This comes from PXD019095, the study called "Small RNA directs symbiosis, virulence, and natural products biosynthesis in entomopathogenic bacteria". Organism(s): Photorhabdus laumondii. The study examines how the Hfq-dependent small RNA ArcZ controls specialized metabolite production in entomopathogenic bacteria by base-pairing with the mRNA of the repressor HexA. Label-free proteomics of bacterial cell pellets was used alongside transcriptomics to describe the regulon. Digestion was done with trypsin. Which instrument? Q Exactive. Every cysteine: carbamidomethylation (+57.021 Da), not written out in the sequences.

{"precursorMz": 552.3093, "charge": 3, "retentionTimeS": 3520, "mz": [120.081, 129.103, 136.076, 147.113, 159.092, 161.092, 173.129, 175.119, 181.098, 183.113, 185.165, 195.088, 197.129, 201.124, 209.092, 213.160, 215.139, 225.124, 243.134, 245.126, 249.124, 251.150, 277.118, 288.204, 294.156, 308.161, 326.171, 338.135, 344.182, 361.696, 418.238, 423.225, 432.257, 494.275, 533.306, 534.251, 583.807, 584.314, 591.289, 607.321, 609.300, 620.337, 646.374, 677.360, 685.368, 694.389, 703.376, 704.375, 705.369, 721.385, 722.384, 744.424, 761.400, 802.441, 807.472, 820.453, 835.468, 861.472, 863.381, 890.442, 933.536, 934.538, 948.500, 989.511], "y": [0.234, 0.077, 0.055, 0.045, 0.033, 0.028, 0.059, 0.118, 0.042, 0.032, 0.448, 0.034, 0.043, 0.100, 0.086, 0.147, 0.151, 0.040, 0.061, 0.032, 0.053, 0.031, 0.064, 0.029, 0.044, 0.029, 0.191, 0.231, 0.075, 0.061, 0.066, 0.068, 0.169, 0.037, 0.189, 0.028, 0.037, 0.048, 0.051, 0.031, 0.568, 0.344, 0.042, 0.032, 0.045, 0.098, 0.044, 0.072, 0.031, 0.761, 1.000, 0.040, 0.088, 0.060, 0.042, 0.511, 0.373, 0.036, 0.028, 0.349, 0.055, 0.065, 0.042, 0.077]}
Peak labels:
mz,ion
722.384,b(7)
721.385,y(7)
609.300,b(6)
820.453,y(8)
185.165,int. IV-CO
835.468,b(8)
620.337,y(6)
533.306,y(5)
432.257,y(4)
213.160,int. IV
175.119,y(1)
201.124,int. SL
694.389,a(7)
704.375,b(7)-H2O
418.238,b(8)(2+)
934.538,b(9)
361.696,b(7)(2+)
802.441,y(8)-H2O
173.129,int. SL-CO
933.536,y(9)
591.289,b(6)-H2O
703.376,y(7)-H2O
294.156,b(3)
807.472,a(8)
494.275,b(5)
195.088,b(2)
183.113,int. SL-H2O
245.126,y(2)-NH3
705.369,b(7)-H2O iso1
Candidate sequences:
1. HGVSLDIIVTSTGLSR	0.99
Calculated monoisotopic mass: 1653.9050 Da
Intensity explained: 68%
Neutral mass: 1653.906 Da